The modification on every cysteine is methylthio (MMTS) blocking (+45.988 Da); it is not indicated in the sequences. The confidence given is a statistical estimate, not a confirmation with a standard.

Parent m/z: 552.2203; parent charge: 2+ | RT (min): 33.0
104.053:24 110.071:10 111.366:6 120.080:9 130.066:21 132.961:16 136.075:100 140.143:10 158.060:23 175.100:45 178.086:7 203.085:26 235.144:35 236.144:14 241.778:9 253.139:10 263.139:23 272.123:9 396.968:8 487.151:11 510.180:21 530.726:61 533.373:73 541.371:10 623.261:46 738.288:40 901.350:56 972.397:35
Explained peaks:
510.180	y4
623.261	y5
738.288	y6
901.350	y7
972.397	y8
203.085	b2
104.053	immonium M
136.075	immonium Y
Rank 1: MAYDIACDR
Reliability: 99%
Molecular formula: C44H70N12O15S3 | Error: +1.3 ppm | Share of listed intensity explained: 46% | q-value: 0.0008 | Source protein: Attractin (ATRN, O75882) | Location: 591-599 | Organism: Homo sapiens | Cleavage: one end was not made by the enzyme | Order not fixed by the main ion series: A6-R9

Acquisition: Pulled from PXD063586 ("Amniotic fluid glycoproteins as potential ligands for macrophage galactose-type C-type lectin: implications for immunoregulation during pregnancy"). Origin (species): Homo sapiens. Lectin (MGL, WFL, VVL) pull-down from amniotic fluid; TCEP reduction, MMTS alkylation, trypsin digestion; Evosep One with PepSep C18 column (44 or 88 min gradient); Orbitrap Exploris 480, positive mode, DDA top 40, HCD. The sample: material: amniotic fluid. The proteins were cleaved with trypsin. The mass spectrometer was Orbitrap Exploris 480.